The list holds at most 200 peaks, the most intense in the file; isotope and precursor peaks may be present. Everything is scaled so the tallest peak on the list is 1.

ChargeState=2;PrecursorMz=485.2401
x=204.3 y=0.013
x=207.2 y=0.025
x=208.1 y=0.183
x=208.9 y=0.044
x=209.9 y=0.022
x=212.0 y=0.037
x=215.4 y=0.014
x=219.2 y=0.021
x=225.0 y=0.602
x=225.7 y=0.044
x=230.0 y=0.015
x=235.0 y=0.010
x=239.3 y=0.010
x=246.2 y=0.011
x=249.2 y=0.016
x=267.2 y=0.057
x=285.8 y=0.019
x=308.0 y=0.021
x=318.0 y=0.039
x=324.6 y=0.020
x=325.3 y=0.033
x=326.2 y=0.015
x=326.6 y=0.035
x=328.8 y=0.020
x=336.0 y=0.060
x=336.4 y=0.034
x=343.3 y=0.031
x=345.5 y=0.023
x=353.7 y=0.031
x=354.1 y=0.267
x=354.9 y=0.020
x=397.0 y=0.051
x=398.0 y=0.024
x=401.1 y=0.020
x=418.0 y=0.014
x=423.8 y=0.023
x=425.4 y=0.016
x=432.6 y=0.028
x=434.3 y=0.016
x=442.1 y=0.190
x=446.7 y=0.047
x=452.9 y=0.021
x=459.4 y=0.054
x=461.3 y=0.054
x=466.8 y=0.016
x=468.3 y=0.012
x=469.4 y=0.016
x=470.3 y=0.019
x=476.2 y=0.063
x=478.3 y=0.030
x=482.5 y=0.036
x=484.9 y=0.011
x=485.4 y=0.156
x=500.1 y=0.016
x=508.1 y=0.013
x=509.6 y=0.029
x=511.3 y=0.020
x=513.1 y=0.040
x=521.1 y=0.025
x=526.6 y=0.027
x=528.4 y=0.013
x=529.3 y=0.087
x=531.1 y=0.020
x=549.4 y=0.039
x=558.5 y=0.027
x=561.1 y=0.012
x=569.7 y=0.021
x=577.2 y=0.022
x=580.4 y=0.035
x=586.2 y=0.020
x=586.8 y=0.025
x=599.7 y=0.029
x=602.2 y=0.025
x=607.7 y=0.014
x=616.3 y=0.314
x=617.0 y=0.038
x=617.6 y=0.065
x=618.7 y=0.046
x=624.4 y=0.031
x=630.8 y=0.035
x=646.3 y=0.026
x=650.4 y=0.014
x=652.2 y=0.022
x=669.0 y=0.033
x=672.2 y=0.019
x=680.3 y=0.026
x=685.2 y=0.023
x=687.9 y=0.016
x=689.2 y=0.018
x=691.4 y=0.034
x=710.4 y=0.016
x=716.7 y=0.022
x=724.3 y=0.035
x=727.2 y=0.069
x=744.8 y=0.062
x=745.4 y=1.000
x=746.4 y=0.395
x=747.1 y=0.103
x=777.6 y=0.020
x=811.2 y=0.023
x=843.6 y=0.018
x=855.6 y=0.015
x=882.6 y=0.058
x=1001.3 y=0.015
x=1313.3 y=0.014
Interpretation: SHESSPVAR
Assignment confidence: 99%
Mods: none
Chemical formula: C39H64N14O15
Precursor mass error: -2.0 ppm
Backbone bonds with an ion: 5 of 8
Observed mass: 968.466 Da
Peptide ends: one end was not made by the enzyme
Order not shown by the fragments: S5-V7, A8-R9
Explained peaks: 207.2 [b2-18], 208.1 [b2-17], 225.0 [b2], 354.1 [b3], 354.9 [b3 M+1], 442.1 [y4 or y8(2+)], 511.3 [y5-18], 529.3 [y5], 616.3 [y6], 724.3 [b7], 745.4 [y7], 746.4 [y7 M+1], 882.6 [y8]

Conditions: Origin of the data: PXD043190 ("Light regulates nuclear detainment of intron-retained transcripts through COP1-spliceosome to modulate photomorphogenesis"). Organism: Arabidopsis thaliana. Experimental condition: genotype: DCS6 overexpression (YFP tag); treatment: immunoprecipitation bait DCS6 (YFP tag). The enzyme used for digestion was trypsin. For these measurements the instrument was Orbitrap Fusion and fragmentation was done by HCD. Fragments were measured at unit resolution, so match them within 0.5 m/z.